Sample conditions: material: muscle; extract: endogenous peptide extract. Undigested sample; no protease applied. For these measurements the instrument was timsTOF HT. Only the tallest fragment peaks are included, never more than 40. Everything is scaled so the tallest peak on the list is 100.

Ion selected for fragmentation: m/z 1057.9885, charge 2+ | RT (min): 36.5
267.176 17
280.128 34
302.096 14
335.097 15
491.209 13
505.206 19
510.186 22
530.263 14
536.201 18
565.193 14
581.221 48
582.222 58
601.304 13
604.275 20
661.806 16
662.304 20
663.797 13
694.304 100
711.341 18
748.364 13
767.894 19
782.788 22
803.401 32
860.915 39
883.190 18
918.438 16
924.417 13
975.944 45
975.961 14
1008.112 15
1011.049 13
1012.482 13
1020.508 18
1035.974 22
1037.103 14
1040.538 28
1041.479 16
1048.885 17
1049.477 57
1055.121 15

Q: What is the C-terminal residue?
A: Phenylalanine, symbol F.

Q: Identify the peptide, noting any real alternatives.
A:
* MGSGTAVAKTASEMVLADDNF 0.99

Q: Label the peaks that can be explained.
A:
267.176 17 ?
280.128 34 y2
302.096 14 int. ADD
335.097 15 ?
491.209 13 ?
505.206 19 b6
510.186 22 y4
530.263 14 ?
536.201 18 ?
565.193 14 ?
581.221 48 y5
582.222 58 ?
601.304 13 ?
604.275 20 b7
661.806 16 b14++
662.304 20 b14++ 13C
663.797 13 ?
694.304 100 y6
711.341 18 b15++
748.364 13 ?
767.894 19 b16++
782.788 22 ?
803.401 32 b9
860.915 39 b18++
883.190 18 ?
918.438 16 b19++
924.417 13 y8
975.944 45 ?
975.961 14 ?
1008.112 15 ?
1011.049 13 ?
1012.482 13 ?
1020.508 18 ?
1035.974 22 ?
1037.103 14 ?
1040.538 28 ?
1041.479 16 ?
1048.885 17 ?
1049.477 57 prec-NH3++
1055.121 15 ?

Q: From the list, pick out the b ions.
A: b6, b7, b9, b14, b15, b16, b18 and b19.

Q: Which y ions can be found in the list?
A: y2, y4, y5, y6 and y8.